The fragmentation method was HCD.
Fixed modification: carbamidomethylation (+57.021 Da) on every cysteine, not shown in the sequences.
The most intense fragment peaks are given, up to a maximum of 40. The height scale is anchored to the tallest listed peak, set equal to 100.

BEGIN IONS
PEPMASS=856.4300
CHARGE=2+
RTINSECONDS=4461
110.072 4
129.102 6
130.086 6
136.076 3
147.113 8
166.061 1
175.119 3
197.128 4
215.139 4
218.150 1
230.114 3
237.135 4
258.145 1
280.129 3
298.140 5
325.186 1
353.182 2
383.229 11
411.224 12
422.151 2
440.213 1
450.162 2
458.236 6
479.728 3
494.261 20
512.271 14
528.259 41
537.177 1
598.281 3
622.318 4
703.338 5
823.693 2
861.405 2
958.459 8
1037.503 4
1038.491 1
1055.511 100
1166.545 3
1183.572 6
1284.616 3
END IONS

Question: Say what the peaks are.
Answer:
y11 1055.511
y11++ 528.259
b5-NH3 512.271
b4-NH3 411.224
y10 958.459
y12 1183.572
y4 458.236
b3-NH3 298.140
y7 703.338
LT-H2O internal 197.128
LT internal 215.139
y11-H2O 1037.503
y13 1284.616
TQ internal 230.114
y1 175.119
y10++ 479.728
y12-NH3 1166.545
y9 861.405
PPSA internal 353.182
y11-NH3 1038.491
PPSAS internal 440.213

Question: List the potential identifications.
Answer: QSVLTQPPSASGTPGQ[Deamidated]R (confident)

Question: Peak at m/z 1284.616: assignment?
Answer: m/z 1284.616 is due to y13, that is, the last 13 residues (TQPPSASGTPGQR), charge 1+.

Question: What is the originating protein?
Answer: Immunoglobulin lambda variable 1-44 (IGLV1-44, P01699), residues 20 to 36 (other genes whose proteins hold it: 1).

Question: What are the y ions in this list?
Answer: y1, y4, y7, y9, y10, y11, y12 and y13.

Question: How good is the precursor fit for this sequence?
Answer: That is an error of -4.8 ppm, since the calculated m/z is 856.4341.